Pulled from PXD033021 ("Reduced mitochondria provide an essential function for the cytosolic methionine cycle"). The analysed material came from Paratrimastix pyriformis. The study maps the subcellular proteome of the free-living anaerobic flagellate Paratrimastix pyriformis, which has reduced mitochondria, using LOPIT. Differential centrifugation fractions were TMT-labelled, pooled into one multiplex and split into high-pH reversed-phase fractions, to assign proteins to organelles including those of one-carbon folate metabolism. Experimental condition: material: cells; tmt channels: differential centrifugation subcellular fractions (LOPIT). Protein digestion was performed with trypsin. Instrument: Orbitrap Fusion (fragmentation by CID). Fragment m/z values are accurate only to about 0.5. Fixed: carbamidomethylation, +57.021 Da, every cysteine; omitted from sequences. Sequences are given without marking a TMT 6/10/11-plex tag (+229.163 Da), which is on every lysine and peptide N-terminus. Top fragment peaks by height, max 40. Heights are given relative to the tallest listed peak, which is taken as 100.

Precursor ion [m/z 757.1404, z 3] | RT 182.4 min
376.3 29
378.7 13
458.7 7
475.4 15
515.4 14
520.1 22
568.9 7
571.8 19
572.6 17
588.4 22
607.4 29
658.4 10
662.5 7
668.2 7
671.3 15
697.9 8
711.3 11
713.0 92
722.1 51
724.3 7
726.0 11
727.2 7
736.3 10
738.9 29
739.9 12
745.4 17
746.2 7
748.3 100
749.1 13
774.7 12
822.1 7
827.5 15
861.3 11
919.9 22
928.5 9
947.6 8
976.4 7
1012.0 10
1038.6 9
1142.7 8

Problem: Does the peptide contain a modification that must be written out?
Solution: The answer is no.

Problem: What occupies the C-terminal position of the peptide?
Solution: Lysine, K.

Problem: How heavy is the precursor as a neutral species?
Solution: It comes to 2268.399 Da, via (m/z − 1.00728) × 3.

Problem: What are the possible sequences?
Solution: FVQLAQLLAQTAPALVK (prob. 0.99)

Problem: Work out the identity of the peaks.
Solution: 376.3 = y1 | 378.7 = y5++ | 458.7 = b6++ | 475.4 = y2 | 520.1 = y8-H2O++ | 571.8 = b8++ | 588.4 = y3 | 607.4 = b9++ | 662.5 = b10-H2O++ | 671.3 = b10++ | 713.0 = b11-H2O++ | 722.1 = b11++ | 748.3 = b12-H2O++ | 827.5 = y6 | 928.5 = y7 | 1142.7 = b8

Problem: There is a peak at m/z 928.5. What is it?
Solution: Peak at m/z 928.5, assigned y7: the last 7 residues (TAPALVK), charge 1+.